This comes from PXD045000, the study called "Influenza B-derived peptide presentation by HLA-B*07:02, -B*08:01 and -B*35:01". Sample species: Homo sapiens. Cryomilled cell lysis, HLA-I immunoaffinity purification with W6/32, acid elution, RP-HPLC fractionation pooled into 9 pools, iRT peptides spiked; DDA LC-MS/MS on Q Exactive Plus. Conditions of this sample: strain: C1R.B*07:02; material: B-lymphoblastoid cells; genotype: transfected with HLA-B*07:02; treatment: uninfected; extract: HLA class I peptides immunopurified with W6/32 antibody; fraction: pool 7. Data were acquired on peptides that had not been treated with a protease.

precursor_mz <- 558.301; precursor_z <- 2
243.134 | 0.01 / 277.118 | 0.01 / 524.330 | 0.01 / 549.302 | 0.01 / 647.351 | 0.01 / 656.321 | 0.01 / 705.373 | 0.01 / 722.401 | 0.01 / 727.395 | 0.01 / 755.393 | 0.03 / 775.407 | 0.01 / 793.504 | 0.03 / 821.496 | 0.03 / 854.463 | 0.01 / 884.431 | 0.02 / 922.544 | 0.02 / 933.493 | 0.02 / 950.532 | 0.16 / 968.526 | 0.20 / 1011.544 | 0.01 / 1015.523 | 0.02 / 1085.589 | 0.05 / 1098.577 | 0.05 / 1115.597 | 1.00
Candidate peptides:
#1 SPRQPRLDF: 90%
Taxon: Homo sapiens
Peaks accounted for: [(647.35, "y5"), (775.41, "y6 +Q"), (722.40, "b6"), (950.53, "b8 +LD"), (1011.54, "y8-NH3"), (705.37, "b6-NH3"), (933.49, "b8-NH3"), (549.30, "p-H2O(2+)"), (1115.60, "p")]